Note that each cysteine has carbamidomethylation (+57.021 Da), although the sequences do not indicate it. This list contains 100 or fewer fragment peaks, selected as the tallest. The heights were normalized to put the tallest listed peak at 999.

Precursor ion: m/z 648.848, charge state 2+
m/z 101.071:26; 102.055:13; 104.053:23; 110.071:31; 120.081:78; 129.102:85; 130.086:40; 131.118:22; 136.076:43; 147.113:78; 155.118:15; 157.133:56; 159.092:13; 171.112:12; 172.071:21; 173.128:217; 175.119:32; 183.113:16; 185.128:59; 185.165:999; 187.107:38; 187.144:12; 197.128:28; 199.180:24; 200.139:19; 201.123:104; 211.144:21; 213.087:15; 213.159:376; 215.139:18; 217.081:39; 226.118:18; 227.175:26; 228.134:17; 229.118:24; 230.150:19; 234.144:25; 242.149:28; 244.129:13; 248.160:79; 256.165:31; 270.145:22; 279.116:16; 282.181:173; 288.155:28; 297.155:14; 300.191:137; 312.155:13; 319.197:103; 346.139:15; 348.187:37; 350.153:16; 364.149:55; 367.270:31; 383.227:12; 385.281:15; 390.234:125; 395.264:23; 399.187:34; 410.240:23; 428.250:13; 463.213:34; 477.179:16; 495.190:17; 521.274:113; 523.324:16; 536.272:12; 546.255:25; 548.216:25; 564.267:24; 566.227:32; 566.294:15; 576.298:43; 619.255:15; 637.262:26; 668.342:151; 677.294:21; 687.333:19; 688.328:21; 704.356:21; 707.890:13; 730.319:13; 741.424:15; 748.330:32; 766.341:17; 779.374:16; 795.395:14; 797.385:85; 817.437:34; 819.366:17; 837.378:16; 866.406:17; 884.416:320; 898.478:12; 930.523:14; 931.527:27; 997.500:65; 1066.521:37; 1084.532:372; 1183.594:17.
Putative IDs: {"LVSLSEFMAATK": 0.99}
Modified residues: none
Molecular formula: C58H97N13O18S
Monoisotopic mass: 1295.6795 Da
Cleavages seen: 11 of 11
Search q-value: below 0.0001
Neutral mass: 1295.681 Da
Order not fixed by the main ion series: none
Identified fragments: {"102.055": "imm(E)", "104.053": "imm(M)", "120.081": "imm(F)", "129.102": "y1-H2O", "130.086": "y1-NH3", "147.113": "y1", "173.128": "int. SL-CO", "183.113": "int. SL-H2O", "185.165": "a2", "187.107": "int. VS", "201.123": "int. SL", "213.159": "b2", "217.081": "int. SE", "226.118": "int. AAT-H2O", "230.150": "y2-H2O", "244.129": "int. AAT", "248.160": "y2", "270.145": "int. SLS-H2O", "279.116": "int. FM", "282.181": "b3-H2O", "288.155": "int. SLS", "300.191": "b3", "319.197": "y3", "346.139": "int. SEF-H2O", "350.153": "int. FMA", "364.149": "int. SEF", "390.234": "y4", "395.264": "b4-H2O", "495.190": "int. SEFM", "521.274": "y5", "668.342": "y6", "779.374": "y7-H2O", "797.385": "y7", "866.406": "y8-H2O", "884.416": "y8", "997.500": "y9", "1066.521": "y10-H2O", "1084.532": "y10", "1183.594": "y11"}
Likely interfering peptide: IAAATIGNANILLQIDNSK [z=3] - b2 185.128, y2 234.144, b3 256.165, y3 348.187, b5 428.250, y4 463.213, y5 576.298, y6 704.356, y7 817.437, y8 930.523

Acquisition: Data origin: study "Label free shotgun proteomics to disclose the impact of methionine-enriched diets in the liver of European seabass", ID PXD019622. Sample from Dicentrarchus labrax. Sample conditions: material: liver; time: 85 days of feeding. The digest was prepared with trypsin. Acquisition was done on Q Exactive.